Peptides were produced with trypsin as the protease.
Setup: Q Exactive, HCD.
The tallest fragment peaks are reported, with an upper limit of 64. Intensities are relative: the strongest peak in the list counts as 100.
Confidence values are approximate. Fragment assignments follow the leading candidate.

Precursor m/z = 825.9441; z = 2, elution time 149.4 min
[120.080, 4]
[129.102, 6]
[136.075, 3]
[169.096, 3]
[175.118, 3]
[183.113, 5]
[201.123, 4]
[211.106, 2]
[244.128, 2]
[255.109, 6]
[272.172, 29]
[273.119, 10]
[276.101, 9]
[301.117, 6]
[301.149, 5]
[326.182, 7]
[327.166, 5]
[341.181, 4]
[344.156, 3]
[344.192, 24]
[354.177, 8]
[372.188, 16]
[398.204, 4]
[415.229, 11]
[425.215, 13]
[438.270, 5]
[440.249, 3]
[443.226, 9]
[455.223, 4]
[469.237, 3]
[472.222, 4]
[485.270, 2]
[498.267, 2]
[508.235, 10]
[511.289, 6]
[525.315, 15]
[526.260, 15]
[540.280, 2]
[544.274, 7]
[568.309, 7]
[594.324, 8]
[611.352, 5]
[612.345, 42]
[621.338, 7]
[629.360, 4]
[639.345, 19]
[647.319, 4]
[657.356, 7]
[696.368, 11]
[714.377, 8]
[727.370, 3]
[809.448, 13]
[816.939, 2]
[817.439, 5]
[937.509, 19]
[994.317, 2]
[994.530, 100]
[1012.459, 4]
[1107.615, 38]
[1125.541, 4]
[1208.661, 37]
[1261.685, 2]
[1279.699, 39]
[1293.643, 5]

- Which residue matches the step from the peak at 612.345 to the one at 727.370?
  Gap 115.025: aspartate (D), residue mass 115.027.

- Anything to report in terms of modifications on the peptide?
  No.

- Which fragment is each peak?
    994.53 y10
  612.35 y6
  1279.70 y13
  1107.62 y11
  1208.66 y12
  272.17 y2
  344.19 a5
  639.35 b8-18
  937.51 y9
  372.19 b5
  526.26 b7-18
  525.32 y5
  425.22 b6-18
  809.45 b10-18
  696.37 b9-18
  415.23 a6
  273.12 b4
  443.23 b6
  714.38 b9
  354.18 b5-18
  657.36 b8
  544.27 b7
  255.11 b4-18
  301.15 int(GSGV)
  341.18 int(SPGV)
  629.36 a8
  727.37 y7
  175.12 y1
  1261.69 y13-18
  244.13 int(SGV)
  816.94 precursor-18^2+

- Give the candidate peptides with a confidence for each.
  AGSGVATLGLPDSPGVPR
ID confidence: 99%
Other possibilities: none found

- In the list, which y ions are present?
  y1, y2, y5, y6, y7, y9, y10, y11, y12 and y13.

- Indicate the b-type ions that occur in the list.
  b4, b5, b6, b7, b8 and b9.